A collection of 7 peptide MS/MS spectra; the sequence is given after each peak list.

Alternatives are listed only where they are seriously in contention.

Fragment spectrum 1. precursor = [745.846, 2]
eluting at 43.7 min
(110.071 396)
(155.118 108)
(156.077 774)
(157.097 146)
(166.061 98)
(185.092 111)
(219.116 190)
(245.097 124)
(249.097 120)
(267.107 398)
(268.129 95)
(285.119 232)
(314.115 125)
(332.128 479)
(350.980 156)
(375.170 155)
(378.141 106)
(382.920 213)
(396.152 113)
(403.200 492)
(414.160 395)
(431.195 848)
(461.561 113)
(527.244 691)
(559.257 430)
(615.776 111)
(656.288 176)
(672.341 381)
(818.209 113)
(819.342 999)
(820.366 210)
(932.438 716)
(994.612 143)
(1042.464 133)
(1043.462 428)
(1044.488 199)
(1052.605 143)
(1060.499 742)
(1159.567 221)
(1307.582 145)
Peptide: SPM(+15.99)VQIYELEEH - high, 99%
Mods: oxidation on M3; Chemical formula: C65H99N15O23S; From protein: 5'-AMP-activated protein kinase subunit gamma-2 (PRKAG2, Q9UGJ0); Measured neutral mass: 1489.677 Da
What each peak is: 110.071 (H immonium) | 156.077 (y1) | 157.097 (a2) | 185.092 (b2) | 245.097 (int(PM(+15.99))) | 267.107 (y2-H2O) | 268.129 (b3-CH4SO) | 285.119 (y2) | 314.115 (b3-H2O) | 332.128 (b3) | 375.170 (int(M(+15.99)VQ)) | 396.152 (y3-H2O) | 403.200 (a4) | 414.160 (y3) | 431.195 (b4) | 527.244 (y4) | 559.257 (b5) | 656.288 (y5) | 672.341 (b6) | 819.342 (y6) | 932.438 (y7) | 1043.462 (y8-NH3) | 1060.499 (y8) | 1159.567 (y9)

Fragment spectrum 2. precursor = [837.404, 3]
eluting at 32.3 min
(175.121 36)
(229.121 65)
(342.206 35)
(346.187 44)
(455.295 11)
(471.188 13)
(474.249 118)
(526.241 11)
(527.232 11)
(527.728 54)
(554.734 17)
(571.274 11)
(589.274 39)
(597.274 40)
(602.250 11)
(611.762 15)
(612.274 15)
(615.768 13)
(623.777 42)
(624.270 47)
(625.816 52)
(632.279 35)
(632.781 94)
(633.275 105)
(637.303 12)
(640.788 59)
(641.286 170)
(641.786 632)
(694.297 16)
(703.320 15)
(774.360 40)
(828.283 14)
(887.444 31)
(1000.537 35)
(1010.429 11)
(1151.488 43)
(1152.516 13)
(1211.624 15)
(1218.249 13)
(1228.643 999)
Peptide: YSC(+57.02)VGVFQQGRVEILANDQGNR - fairly high, 90%
Mods: carbamidomethylation on C3; Chemical formula: C106H168N34O35S; Measured neutral mass: 2509.190 Da
What each peak is: 175.121 (y1) | 229.121 (int(VE)) | 342.206 (int(VEI)) | 346.187 (y3) | 455.295 (int(VEIL)) | 474.249 (y4) | 571.274 (y5-H2O) | 589.274 (y5) | 703.320 (y6) | 774.360 (y7) | 887.444 (y8) | 1000.537 (y9) | 1211.624 (y11-NH3) | 1228.643 (y11)

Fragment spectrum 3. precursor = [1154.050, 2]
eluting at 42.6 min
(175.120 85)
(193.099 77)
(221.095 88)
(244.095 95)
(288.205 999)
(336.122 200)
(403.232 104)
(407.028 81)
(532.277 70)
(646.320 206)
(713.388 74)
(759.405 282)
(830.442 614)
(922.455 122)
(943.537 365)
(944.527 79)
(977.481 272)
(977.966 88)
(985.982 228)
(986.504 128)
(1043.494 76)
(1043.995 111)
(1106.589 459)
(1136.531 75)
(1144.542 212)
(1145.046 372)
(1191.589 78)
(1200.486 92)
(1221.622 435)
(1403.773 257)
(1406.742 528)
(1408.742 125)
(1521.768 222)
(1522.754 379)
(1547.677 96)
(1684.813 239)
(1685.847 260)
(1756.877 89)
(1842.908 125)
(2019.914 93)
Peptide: GYDQSAYDGKDYIALNEDLR isolated at M+1 - fairly high, 90%
Mods: none; Chemical formula: C100H148N26O37; Measured neutral mass: 2306.085 Da (M+1 peak)
What each peak is: 175.120 (y1) | 193.099 (a2) | 221.095 (b2) | 244.095 (int(DQ)) | 288.205 (y2) | 336.122 (b3) | 403.232 (y3) | 532.277 (y4) | 646.320 (y5) | 759.405 (y6) | 830.442 (y7) | 943.537 (y8) | 977.481 (y17-NH3++) | 985.982 (y17++) | 1043.494 (y18++) | 1043.995 (y18++ iso1) | 1106.589 (y9) | 1144.542 (p-H2O++) | 1145.046 (p-H2O++ iso1) | 1200.486 (b11) | 1221.622 (y10) | 1406.742 (y12) | 1521.768 (y13) | 1547.677 (b14) | 1684.813 (y14) | 1842.908 (y16)

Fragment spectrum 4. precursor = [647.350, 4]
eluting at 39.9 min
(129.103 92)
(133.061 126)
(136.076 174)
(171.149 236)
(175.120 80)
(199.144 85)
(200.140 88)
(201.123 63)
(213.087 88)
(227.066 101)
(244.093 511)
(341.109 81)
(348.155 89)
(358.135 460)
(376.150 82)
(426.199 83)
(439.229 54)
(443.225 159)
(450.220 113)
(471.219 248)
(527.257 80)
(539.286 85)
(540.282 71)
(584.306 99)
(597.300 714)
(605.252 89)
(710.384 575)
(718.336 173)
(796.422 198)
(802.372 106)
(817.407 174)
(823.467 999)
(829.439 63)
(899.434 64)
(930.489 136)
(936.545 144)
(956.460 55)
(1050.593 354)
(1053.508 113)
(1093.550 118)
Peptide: SYLSKNILAFRDQNILLGTTYR - fairly high, 90%
Mods: none; Chemical formula: C117H188N32O34; From protein: DNA-dependent protein kinase catalytic subunit (PRKDC, P78527); Measured neutral mass: 2585.371 Da
What each peak is: 136.076 (Y immonium) | 175.120 (y1) | 201.123 (int(LS)) | 244.093 (int(DQ)) | 358.135 (int(DQN)) | 439.229 (y3) | 471.219 (int(DQNI)) | 540.282 (y4) | 597.300 (y5) | 710.384 (y6) | 823.467 (y7) | 936.545 (y8) | 1050.593 (y9)

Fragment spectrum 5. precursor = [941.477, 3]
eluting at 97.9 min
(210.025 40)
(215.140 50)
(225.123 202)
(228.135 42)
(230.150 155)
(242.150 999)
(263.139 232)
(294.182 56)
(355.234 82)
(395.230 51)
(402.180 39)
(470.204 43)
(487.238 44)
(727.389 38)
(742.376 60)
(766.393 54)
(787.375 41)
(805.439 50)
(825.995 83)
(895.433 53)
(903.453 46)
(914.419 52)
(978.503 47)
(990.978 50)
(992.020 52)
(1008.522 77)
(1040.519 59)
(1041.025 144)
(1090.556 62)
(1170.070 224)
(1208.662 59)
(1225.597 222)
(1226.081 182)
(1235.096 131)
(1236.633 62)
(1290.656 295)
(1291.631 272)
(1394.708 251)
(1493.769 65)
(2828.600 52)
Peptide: LQIQC(+57.02)VVEDDKVGTDLLEEEITKF isolated at M+1 - fairly high, 90%
Mods: carbamidomethylation on C5; Chemical formula: C123H201N29O44S; From protein: Elongation factor 1-delta (EEF1D, P29692); Measured neutral mass: 2821.409 Da (M+1 peak)
What each peak is: 215.140 (int(IT)) | 225.123 (b2-NH3) | 230.150 (int(TK)) | 242.150 (b2) | 294.182 (y2) | 355.234 (b3) | 395.230 (y3) | 402.180 (int(IQC(+57.02))) | 766.393 (y6) | 895.433 (y7) | 903.453 (y23+++) | 990.978 (y17++) | 1008.522 (y8) | 1040.519 (y18++) | 1041.025 (y18++ iso1) | 1170.070 (y20++) | 1225.597 (y21-NH3++) | 1236.633 (y10) | 1290.656 (y22++) | 1394.708 (y12) | 1493.769 (y13)

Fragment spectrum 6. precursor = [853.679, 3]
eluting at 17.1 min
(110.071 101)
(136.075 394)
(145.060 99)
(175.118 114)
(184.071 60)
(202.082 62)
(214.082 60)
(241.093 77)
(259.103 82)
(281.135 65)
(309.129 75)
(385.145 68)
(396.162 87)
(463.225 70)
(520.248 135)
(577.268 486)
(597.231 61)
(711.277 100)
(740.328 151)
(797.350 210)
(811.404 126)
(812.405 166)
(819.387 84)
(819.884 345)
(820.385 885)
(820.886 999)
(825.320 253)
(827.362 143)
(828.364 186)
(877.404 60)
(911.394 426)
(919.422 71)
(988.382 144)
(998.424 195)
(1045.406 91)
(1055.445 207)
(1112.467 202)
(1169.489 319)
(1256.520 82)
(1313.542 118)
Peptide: GGGHSGGSGGNYGGGSGSGGGSGGGYGGGSGSR - high, 99%
Mods: none; Chemical formula: C97H143N39O44; From protein: Keratin, type I cytoskeletal 9 (KRT9, P35527); Measured neutral mass: 2558.015 Da
What each peak is: 110.071 (H immonium) | 136.075 (Y immonium) | 145.060 (int(SG)) | 175.118 (y1) | 184.071 (int(SGG-H2O)) | 202.082 (int(SGG)) | 259.103 (int(GGSG)) | 281.135 (a4) | 309.129 (b4) | 396.162 (b5) | 463.225 (y5) | 520.248 (y6) | 577.268 (y7) | 597.231 (b8) | 711.277 (b10) | 740.328 (y8) | 797.350 (y9) | 825.320 (b11) | 911.394 (y11) | 988.382 (b12) | 998.424 (y12) | 1045.406 (b13) | 1055.445 (y13) | 1112.467 (y14) | 1169.489 (y15) | 1256.520 (y16) | 1313.542 (y17)

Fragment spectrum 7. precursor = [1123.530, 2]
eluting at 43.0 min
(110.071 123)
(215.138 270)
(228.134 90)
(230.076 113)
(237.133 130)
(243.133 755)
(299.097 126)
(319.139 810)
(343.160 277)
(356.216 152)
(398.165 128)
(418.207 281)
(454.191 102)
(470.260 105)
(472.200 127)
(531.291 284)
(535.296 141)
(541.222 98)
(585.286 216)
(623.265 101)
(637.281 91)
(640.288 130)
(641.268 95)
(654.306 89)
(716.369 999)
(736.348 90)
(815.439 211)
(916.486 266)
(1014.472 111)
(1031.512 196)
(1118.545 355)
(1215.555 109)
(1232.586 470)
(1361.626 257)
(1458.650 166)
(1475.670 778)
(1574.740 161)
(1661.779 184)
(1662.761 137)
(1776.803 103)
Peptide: IELNDSVNENSDTVGQIVHY - high, 99%
Mods: none; Chemical formula: C95H148N26O37; From protein: RELT-like protein 1 (RELL1, Q8IUW5); Measured neutral mass: 2245.045 Da
What each peak is: 110.071 (H immonium) | 215.138 (a2) | 228.134 (int(LN)) | 230.076 (int(ND)) | 237.133 (int(VH)) | 243.133 (b2) | 319.139 (y2) | 343.160 (int(LND)) | 356.216 (b3) | 418.207 (y3) | 470.260 (b4) | 472.200 (int(ELND)) | 531.291 (y4) | 585.286 (b5) | 654.306 (b6-H2O) | 716.369 (y6) | 815.439 (y7) | 916.486 (y8) | 1014.472 (b9) | 1031.512 (y9) | 1118.545 (y10) | 1215.555 (b11) | 1232.586 (y11) | 1361.626 (y12) | 1458.650 (y13-NH3) | 1475.670 (y13) | 1574.740 (y14) | 1661.779 (y15) | 1776.803 (y16)

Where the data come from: Species of origin: Homo sapiens. The experiment used HCD for fragmentation.